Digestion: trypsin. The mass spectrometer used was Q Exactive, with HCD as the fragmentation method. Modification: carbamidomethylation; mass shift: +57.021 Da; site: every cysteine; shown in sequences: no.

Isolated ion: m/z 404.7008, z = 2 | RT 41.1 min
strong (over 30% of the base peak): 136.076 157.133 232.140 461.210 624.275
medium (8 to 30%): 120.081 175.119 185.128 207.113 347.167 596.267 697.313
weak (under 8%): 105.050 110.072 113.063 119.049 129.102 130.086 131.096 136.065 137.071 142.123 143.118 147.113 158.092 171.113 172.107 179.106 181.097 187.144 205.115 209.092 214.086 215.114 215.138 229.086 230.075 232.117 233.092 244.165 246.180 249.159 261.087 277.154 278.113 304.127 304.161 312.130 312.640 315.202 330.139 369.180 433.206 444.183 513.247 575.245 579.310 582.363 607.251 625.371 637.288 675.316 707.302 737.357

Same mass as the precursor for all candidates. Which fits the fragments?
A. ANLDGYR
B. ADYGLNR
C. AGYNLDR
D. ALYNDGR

Result: D, ALYNDGR.

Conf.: confident, 99%
Fragment matches: immonium Y at 136.076, a2 at 157.133, y1-NH3 at 158.092, y1 at 175.119, b2 at 185.128, y2-NH3 at 215.114, int(ND) at 230.075, y2 at 232.140, int(LY-CO) at 249.159, int(LY) at 277.154, int(YN) at 278.113, y5-NH3^2 at 304.127, y5^2 at 312.640, y3-NH3 at 330.139, y3 at 347.167, y6^2 at 369.180, y4-NH3 at 444.183, y4 at 461.210, y5-NH3 at 607.251, y5 at 624.275, y6 at 737.357